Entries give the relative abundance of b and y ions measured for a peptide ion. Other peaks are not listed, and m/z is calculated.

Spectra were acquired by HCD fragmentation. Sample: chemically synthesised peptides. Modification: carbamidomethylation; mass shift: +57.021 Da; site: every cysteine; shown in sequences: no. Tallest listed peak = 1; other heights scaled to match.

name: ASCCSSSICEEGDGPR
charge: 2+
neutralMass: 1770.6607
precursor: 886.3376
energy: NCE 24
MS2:
919.357; 1.00 = y8
807.303; 0.62 = y14 2+
1119.474; 0.41 = y10
1206.505; 0.36 = y11
1293.538; 0.33 = y12
501.242; 0.32 = y5
1032.442; 0.31 = y9
329.193; 0.28 = y3
759.327; 0.22 = y7
630.284; 0.18 = y6
853.318; 0.13 = b8
1453.568; 0.13 = y13
319.107; 0.11 = b3
479.138; 0.11 = b4
1271.434; 0.06 = b11
444.220; 0.05 = y4
850.819; 0.05 = y15 2+
272.172; 0.04 = y2
566.170; 0.04 = b5
740.234; 0.04 = b7
1013.349; 0.04 = b9

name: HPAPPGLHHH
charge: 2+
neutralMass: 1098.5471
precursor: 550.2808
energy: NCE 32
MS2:
397.706; 1.00 = y7 2+
235.119; 0.89 = b2
794.406; 0.89 = y7
156.077; 0.61 = y1
962.495; 0.32 = y9
481.751; 0.31 = y9 2+
865.443; 0.29 = y8
697.353; 0.25 = y6
472.746; 0.24 = b9 2+
306.156; 0.22 = b3
944.485; 0.21 = b9
807.426; 0.20 = b8
293.136; 0.18 = y2
670.367; 0.10 = b7
430.195; 0.07 = y3
404.217; 0.04 = b8 2+

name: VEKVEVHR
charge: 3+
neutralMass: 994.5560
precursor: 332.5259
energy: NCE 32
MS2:
639.357; 1.00 = y5
540.289; 0.91 = y4
175.119; 0.57 = y1
411.246; 0.44 = y3
312.178; 0.35 = y2
357.213; 0.12 = b3
229.118; 0.09 = b2
156.593; 0.07 = y2 2+
767.452; 0.07 = y6

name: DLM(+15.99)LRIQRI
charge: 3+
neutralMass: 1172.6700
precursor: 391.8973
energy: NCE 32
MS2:
473.287; 1.00 = y7 2+
343.227; 0.94 = y5 2+
399.769; 0.82 = y6 2+
529.346; 0.30 = y4
416.262; 0.24 = y3
229.118; 0.12 = b2
529.829; 0.10 = y8 2+
288.203; 0.06 = y2
132.102; 0.04 = y1
376.154; 0.02 = b3

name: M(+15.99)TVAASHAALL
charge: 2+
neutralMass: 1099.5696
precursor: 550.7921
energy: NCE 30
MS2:
249.090; 1.00 = b2
753.425; 0.70 = y8
428.703; 0.54 = b9 2+
348.159; 0.50 = b3
393.184; 0.44 = b8 2+
852.494; 0.44 = y9
132.102; 0.39 = y1
856.398; 0.39 = b9
245.186; 0.36 = y2
682.388; 0.22 = y7
357.666; 0.17 = b7 2+
969.482; 0.17 = b10
785.361; 0.12 = b8
953.541; 0.12 = y10
611.351; 0.11 = y6
524.319; 0.08 = y5
419.196; 0.06 = b4
485.245; 0.04 = b10 2+
714.324; 0.03 = b7

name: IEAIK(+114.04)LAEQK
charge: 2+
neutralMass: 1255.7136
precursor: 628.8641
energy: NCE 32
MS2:
1014.594; 1.00 = y8
830.473; 0.89 = y6
243.134; 0.87 = b2
314.171; 0.64 = b3
588.335; 0.52 = y5
475.251; 0.42 = y4
943.557; 0.40 = y7
1143.637; 0.27 = y9
427.261; 0.24 = b7 2+
147.113; 0.20 = y1
275.171; 0.18 = y2
404.214; 0.15 = y3
472.282; 0.14 = y7 2+
507.801; 0.14 = y8 2+
669.393; 0.14 = b5
572.322; 0.13 = y9 2+
415.740; 0.12 = y6 2+

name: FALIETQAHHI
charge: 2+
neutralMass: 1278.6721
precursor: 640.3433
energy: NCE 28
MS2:
835.406; 1.00 = y7
219.113; 0.91 = b2
332.197; 0.90 = b3
948.490; 0.67 = y8
531.291; 0.60 = y9 2+
706.363; 0.47 = y6
1061.574; 0.26 = y9
474.749; 0.25 = y8 2+
566.809; 0.22 = y10 2+
269.161; 0.17 = y2
406.220; 0.14 = y3
477.257; 0.14 = y4
445.281; 0.12 = b4
605.315; 0.11 = y5
574.796; 0.07 = b10 2+
418.206; 0.06 = y7 2+
574.324; 0.06 = b5
1132.611; 0.04 = y10
1011.526; 0.03 = b9
675.371; 0.02 = b6
874.467; 0.02 = b8
803.430; 0.01 = b7

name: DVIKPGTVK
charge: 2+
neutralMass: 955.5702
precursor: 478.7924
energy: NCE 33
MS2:
501.303; 1.00 = y5
629.398; 0.44 = y6
742.482; 0.38 = y7
215.103; 0.31 = b2
147.113; 0.20 = y1
371.745; 0.07 = y7 2+
246.181; 0.06 = y2
404.250; 0.05 = y4
328.187; 0.04 = b3
421.279; 0.04 = y8 2+
315.203; 0.03 = y6 2+
347.229; 0.03 = y3
711.404; 0.03 = b7
356.205; 0.02 = b7 2+
810.472; 0.02 = b8

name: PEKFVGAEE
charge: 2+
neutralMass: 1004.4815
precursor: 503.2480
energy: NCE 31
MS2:
148.060; 1.00 = y1
429.721; 0.36 = b8 2+
729.393; 0.32 = b7
858.436; 0.25 = b8
779.393; 0.23 = y7
601.334; 0.22 = b5
227.103; 0.21 = b2
277.103; 0.21 = y2
355.198; 0.20 = b3
502.266; 0.20 = b4
908.436; 0.18 = y8
658.356; 0.11 = b6
504.230; 0.08 = y5
405.162; 0.06 = y4
365.200; 0.04 = b7 2+

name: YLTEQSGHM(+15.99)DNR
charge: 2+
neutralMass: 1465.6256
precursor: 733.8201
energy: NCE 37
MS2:
289.162; 1.00 = y2
277.155; 0.50 = b2
832.337; 0.28 = y7
1190.485; 0.17 = y10
378.202; 0.14 = b3
745.305; 0.14 = y6
960.395; 0.13 = y8
404.189; 0.12 = y3
175.119; 0.11 = y1
551.224; 0.11 = y4
595.746; 0.09 = y10 2+
1089.438; 0.09 = y9
688.283; 0.07 = y5
416.672; 0.02 = y7 2+
507.245; 0.02 = b4
545.223; 0.02 = y9 2+
916.416; 0.02 = b8
480.701; 0.01 = y8 2+

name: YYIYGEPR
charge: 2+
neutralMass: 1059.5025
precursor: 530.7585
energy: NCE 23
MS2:
734.383; 1.00 = y6
621.299; 0.91 = y5
327.134; 0.84 = b2
458.236; 0.37 = y4
440.218; 0.26 = b3
367.695; 0.12 = y6 2+
897.446; 0.12 = y7
272.172; 0.10 = y2
175.119; 0.03 = y1
603.281; 0.02 = b4
789.345; 0.02 = b6
401.214; 0.01 = y3
449.227; 0.01 = y7 2+

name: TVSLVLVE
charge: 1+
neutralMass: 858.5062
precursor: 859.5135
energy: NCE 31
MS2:
401.239; 1.00 = b4
201.123; 0.75 = b2
288.155; 0.63 = b3
500.308; 0.63 = b5
613.392; 0.27 = b6
247.129; 0.23 = y2

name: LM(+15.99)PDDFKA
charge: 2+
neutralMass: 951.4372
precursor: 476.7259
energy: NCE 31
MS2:
692.325; 1.00 = y6
261.127; 0.40 = b2
365.218; 0.18 = y3
218.150; 0.13 = y2
480.245; 0.09 = y4
346.666; 0.07 = y6 2+
420.184; 0.05 = y7 2+
595.272; 0.05 = y5
839.360; 0.03 = y7
588.233; 0.02 = b5